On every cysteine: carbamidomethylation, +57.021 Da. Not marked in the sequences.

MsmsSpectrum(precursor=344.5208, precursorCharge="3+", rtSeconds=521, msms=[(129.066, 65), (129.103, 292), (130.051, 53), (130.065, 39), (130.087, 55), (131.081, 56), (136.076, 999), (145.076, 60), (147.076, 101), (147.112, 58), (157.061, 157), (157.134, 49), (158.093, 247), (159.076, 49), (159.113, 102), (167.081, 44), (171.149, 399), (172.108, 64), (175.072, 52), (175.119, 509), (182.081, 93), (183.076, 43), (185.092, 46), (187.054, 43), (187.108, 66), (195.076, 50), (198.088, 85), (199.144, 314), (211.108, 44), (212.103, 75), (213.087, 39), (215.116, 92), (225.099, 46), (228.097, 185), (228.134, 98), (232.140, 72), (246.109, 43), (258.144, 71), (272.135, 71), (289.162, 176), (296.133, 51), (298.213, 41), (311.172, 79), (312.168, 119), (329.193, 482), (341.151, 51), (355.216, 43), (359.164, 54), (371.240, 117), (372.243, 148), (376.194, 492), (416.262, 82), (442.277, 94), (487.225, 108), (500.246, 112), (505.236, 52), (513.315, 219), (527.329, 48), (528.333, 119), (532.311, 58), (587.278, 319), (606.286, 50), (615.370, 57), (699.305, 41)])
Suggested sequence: VVVQTESGGR - almost certain, 99%
Modified residues: none
Elemental formula: C42H74N14O16
Calculated mass: 1030.5407 Da
Matched intensity: 32%
Cleavages seen: 8 of 9
Organism: Homo sapiens
Precursor neutral mass: 1030.541 Da
Annotated peaks: 158.09 is y1-NH3, 171.15 is a2, 175.12 is y1, 199.14 is b2, 215.12 is y2-NH3, 232.14 is y2, 272.14 is y3-NH3, 289.16 is y3, 298.21 is b3, 359.16 is y4-NH3, 376.19 is y4, 487.23 is y5-H2O, 505.24 is y5, 606.29 is y6

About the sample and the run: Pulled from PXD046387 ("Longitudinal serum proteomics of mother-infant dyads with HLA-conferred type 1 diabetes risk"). The sample was obtained from Homo sapiens. Experimental condition: material: serum; clinical group: HLA-conferred type 1 diabetes risk; time: time of delivery. Cleaved with trypsin. The peptide ions were fragmented by HCD; the mass spectrometer was Q Exactive HF.